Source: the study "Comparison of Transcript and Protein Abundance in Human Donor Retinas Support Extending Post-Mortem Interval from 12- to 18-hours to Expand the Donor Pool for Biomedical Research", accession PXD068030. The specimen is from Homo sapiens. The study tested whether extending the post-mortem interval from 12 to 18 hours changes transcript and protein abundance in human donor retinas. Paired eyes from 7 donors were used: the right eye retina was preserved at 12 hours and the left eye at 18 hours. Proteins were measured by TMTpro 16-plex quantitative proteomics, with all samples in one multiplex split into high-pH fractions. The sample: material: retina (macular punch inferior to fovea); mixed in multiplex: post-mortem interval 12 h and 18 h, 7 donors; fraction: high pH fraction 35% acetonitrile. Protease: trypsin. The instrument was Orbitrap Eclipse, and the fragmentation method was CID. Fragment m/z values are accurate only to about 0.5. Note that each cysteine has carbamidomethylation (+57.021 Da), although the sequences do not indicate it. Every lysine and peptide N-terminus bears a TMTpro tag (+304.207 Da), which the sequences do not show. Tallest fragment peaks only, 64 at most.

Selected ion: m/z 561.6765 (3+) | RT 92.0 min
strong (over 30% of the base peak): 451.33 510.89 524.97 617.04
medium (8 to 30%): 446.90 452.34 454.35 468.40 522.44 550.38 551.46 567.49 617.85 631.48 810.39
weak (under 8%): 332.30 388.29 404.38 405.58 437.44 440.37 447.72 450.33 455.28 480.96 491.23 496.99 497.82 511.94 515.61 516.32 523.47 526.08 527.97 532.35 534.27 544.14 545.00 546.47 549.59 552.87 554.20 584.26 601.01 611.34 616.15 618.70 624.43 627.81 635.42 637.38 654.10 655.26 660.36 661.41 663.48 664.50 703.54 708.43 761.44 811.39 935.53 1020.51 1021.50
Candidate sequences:
1. ASSLEDLVLK (confidence 70%)
Precursor neutral mass: 1682.008 Da
Marked peaks: 617.04 -> b_9++ | 451.33 -> y_1+ | 510.89 -> y_6++ or b_7++ | 550.38 -> b_3+ | 454.35 -> b_6++ | 452.34 -> y_1+ M+1 | 567.49 -> y_7++ | 522.44 -> a_3+ | 551.46 -> b_3+ M+1